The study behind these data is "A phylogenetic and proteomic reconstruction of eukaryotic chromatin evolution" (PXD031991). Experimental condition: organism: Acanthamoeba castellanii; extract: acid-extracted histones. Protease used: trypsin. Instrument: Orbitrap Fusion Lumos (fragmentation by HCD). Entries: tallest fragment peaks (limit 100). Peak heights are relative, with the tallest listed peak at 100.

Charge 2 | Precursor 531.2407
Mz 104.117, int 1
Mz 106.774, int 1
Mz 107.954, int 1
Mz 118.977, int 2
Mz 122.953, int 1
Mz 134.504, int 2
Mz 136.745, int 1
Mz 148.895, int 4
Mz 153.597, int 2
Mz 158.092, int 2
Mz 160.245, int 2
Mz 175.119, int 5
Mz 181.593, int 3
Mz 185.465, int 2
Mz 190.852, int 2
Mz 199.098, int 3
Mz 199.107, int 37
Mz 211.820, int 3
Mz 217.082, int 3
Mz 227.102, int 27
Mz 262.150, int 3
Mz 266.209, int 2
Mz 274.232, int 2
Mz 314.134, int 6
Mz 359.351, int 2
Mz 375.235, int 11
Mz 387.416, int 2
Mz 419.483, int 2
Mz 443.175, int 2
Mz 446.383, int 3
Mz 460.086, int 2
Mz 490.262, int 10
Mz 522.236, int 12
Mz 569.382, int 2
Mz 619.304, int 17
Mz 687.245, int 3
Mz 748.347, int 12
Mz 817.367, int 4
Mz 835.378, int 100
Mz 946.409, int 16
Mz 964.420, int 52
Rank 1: PESEEDISR
Confidence in the match: 0.99
Modified residues: none | Theoretical neutral mass: 1060.4673 Da | Precursor mass error: -0.4 ppm | Matched intensity: 87% | Bonds covered: 8 of 8 | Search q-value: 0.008 | Protein: Putative SirA family protein (NVIE_008180, A0A060HIA9) | Protein positions: 49-57 | Peptide ends: one end was not made by the enzyme | Order not shown by the fragments: none
Fragment annotation: y1-NH3 (158.092), y1 (175.119), a2 (199.107), int ES (217.082), b2 (227.102), y2 (262.150), b3 (314.134), y3 (375.235), b4 (443.175), y4 (490.262), parent-H2O++ (522.236), y5 (619.304), b6 (687.245), y6 (748.347), y7-H2O (817.367), y7 (835.378), y8-H2O (946.409), y8 (964.420)